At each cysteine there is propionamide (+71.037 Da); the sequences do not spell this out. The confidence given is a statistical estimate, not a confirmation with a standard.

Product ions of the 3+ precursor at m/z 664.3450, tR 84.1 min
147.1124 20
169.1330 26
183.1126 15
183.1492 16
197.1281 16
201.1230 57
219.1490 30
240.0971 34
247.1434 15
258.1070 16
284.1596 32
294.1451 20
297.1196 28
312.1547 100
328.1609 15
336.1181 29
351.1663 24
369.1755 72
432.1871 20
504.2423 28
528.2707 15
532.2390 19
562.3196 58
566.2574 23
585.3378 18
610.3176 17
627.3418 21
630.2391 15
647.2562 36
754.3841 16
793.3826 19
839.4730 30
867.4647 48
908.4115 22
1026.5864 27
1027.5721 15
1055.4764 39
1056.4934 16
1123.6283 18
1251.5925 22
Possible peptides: {"ISVNNVLPVFDNLM(diox)QQK": 0.90}
Mods: dioxidation on M14 | Chemical formula: C87H143N23O28S | Monoisotopic mass: 1990.0194 Da | Error: -3.1 ppm | Explained intensity: 26% | Neutral mass: 1990.013 Da | Order taken from the database: I1-S2, V3-N5, P8-V9, N12-L13, M14-Q16
Identified fragments: y1 147.1124, b2-H2O 183.1126, b2 201.1230, internal VNN 328.1609, b5 528.2707, y4 566.2574, b6-NH3 610.3176, b6 627.3418, y6 793.3826, y7 908.4115, y8 1055.4764, y10 1251.5925

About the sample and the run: Species of origin: Bos taurus. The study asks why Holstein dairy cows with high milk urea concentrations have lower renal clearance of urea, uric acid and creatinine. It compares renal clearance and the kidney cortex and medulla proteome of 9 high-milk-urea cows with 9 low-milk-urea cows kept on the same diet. Experimental condition: strain: German Holstein; material: kidney cortex and medulla; medium: total mixed ration, 15% crude protein. Protease used: trypsin. Instrument used: Q Exactive HF.